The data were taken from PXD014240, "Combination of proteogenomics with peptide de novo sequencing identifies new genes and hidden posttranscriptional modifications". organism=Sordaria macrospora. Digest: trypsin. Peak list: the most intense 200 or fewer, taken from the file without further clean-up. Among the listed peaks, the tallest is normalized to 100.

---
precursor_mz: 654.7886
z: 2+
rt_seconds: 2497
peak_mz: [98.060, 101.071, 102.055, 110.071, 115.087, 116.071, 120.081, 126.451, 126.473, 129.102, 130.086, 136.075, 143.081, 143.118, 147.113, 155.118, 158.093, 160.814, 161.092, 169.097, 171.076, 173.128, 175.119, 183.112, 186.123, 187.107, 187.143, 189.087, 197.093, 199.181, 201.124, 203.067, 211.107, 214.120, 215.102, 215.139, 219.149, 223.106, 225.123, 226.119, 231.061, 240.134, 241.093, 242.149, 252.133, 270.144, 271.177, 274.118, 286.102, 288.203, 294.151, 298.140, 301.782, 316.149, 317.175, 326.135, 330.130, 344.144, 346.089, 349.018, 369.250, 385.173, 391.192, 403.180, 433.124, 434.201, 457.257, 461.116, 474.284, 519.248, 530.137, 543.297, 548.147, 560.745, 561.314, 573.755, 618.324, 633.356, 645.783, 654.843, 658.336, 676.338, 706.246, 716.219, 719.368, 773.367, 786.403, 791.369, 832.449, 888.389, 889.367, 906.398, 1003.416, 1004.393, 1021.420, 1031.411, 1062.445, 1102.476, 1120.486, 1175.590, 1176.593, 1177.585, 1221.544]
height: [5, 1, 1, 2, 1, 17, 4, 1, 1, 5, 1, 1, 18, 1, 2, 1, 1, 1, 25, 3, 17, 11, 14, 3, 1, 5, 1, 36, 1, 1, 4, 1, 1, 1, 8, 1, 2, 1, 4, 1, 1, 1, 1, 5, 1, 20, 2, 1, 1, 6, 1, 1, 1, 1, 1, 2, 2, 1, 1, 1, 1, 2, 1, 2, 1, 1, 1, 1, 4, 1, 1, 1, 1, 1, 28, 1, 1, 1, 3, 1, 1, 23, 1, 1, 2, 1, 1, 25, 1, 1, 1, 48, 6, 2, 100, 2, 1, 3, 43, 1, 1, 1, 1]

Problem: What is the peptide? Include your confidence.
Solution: STVDDDDSWLR (confidence 0.99)

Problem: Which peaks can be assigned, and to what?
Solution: 175.119 y1, 288.203 y2, 474.284 y3, 561.314 y4, 676.338 y5, 791.369 y6, 906.398 y7, 1021.420 y8, 1120.486 y9, 560.745 y9^2, 1221.544 y10, 189.087 b2, 403.180 b4, 158.093 y1-NH3, 271.177 y2-NH3, 457.257 y3-NH3, 543.297 y4-H2O, 658.336 y5-H2O, 773.367 y6-H2O, 888.389 y7-H2O, 889.367 y7-NH3, 1003.416 y8-H2O, 1004.393 y8-NH3, 1102.476 y9-H2O, 171.076 b2-H2O, 270.144 b3-H2O, 385.173 b4-H2O, 161.092 a2, 645.783 parent-H2O^2, 173.128 internal TV-CO, 183.112 internal TV-H2O, 187.107 internal VD-CO, 201.124 internal TV, 203.067 internal DS, 215.102 internal VD, 231.061 internal DD, 274.118 internal SW, 298.140 internal TVD-H2O, 316.149 internal TVD, 330.130 internal VDD, 346.089 internal DDD, 461.116 internal DDDD

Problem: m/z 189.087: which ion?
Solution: Ion b2 is the peak at m/z 189.087: the first 2 residues (ST), charge 1+.

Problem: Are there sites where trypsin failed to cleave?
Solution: There are none.

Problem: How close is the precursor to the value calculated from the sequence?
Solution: The error is -0.2 ppm, given a calculated m/z of 654.7888.